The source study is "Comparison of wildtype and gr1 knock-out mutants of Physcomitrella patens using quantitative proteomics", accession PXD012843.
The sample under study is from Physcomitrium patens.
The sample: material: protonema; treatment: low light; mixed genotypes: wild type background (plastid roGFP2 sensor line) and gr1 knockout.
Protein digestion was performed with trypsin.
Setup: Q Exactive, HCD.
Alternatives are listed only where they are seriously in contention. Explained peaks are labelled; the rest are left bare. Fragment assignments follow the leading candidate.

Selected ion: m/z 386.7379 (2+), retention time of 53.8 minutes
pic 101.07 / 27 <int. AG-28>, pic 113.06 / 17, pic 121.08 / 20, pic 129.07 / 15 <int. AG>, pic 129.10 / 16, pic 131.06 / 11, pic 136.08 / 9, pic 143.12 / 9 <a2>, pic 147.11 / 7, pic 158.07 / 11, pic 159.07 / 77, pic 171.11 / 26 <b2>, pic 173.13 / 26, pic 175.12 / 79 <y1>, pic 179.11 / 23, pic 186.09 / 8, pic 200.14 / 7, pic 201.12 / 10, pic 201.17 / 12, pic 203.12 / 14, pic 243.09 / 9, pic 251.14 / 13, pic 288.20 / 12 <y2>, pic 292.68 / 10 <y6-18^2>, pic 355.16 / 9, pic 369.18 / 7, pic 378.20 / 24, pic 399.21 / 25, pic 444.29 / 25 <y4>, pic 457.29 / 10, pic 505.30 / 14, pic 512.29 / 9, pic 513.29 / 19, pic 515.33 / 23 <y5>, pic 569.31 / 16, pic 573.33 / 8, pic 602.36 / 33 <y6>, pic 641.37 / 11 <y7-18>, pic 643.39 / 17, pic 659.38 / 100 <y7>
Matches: {"IGSAGVIR": "high"}
Mods: none
Molecular formula: C33H61N11O10
Calculated monoisotopic mass: 771.4603 Da
Explained intensity: 45%
Cleavages seen: 6 of 7
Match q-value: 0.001
Order not shown by the fragments: G5-V6